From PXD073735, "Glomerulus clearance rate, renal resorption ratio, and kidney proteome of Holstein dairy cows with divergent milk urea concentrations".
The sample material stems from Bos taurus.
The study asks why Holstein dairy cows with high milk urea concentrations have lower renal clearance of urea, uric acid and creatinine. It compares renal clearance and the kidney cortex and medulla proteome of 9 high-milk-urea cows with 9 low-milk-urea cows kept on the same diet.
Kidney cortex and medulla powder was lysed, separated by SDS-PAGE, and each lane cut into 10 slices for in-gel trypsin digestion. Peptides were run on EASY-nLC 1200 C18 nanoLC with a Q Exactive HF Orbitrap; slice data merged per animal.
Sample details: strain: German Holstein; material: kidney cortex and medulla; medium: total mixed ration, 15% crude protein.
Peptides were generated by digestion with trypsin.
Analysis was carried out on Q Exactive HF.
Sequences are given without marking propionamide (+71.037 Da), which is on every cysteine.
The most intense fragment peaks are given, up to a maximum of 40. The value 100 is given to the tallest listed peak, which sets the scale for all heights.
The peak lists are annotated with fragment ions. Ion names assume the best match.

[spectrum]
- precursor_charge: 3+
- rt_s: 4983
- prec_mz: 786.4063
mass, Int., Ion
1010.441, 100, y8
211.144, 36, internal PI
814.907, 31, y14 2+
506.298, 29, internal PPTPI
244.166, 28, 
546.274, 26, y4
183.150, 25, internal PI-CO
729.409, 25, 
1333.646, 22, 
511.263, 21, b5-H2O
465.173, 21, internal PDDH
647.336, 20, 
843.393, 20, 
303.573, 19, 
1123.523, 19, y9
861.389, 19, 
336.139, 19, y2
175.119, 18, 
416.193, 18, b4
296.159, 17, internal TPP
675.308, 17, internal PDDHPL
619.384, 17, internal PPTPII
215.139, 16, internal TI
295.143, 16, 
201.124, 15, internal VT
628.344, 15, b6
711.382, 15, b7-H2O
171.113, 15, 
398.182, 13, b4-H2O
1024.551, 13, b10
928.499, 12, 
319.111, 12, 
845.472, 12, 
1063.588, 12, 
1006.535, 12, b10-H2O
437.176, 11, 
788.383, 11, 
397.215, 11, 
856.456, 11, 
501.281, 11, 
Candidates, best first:
* AGWTIVTPPTPIIPDDHPLWM - fairly confident
Calculated mass: 2356.1926 Da | Cleavage: one end was not made by the enzyme